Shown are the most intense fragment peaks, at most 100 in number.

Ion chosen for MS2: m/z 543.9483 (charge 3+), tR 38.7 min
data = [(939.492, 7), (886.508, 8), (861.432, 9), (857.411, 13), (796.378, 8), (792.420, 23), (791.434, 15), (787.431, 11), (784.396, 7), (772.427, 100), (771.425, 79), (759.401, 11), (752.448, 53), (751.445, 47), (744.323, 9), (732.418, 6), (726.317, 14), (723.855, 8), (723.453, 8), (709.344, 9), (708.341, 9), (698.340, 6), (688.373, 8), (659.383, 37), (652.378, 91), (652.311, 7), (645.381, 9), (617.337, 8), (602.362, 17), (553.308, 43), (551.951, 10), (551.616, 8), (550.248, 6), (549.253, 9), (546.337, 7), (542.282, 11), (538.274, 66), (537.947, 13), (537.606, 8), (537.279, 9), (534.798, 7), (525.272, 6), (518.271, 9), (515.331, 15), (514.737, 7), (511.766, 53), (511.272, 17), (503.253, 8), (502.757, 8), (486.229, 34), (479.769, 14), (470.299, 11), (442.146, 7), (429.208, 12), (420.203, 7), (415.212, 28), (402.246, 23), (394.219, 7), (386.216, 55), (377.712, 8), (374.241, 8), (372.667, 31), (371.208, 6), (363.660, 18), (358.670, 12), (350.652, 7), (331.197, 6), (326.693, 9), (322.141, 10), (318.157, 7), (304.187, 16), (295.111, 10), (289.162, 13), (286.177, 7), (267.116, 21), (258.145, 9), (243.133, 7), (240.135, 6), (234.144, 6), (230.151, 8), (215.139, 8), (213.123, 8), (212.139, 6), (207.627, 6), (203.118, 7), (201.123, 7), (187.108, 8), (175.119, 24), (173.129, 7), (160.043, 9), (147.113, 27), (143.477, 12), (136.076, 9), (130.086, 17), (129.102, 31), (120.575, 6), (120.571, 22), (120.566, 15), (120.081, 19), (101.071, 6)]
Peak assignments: 175.119 (y1+), 289.162 (y2+), 402.246 (y3+), 515.331 (y4+), 602.362 (y5+), 659.383 (y6+), 886.508 (y8+), 322.141 (b4++), 744.323 (b5+), 372.667 (b5++), 857.411 (b6+), 429.208 (b6++), 486.229 (b7++), 514.737 (b8++), 726.317 (b5-H2O+), 363.660 (b5-H2O++), 420.203 (b6-H2O++), 549.253 (b9-H2O++), 537.947 (p-H2O+++), 538.274 (p-NH3+++), 240.135 (int(GSI-H2O)), 258.145 (int(GSI)), 136.076 (imm Y)
Proposed sequence: (+26)-HRYC(cam)TLNGSILNR
Conf.: 45%
Alternatives: n/a
Precursor neutral mass: 1628.823 Da

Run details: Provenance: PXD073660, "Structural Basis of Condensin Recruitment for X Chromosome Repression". Organism of origin: Caenorhabditis elegans. Recorded for this sample: treatment: BS3 cross-linking; dose: 0.5 mM BS3; extract: in-gel trypsin digest of cross-linked bands. The protein sample was treated with trypsin for digestion. Instrument of acquisition: Orbitrap Ascend.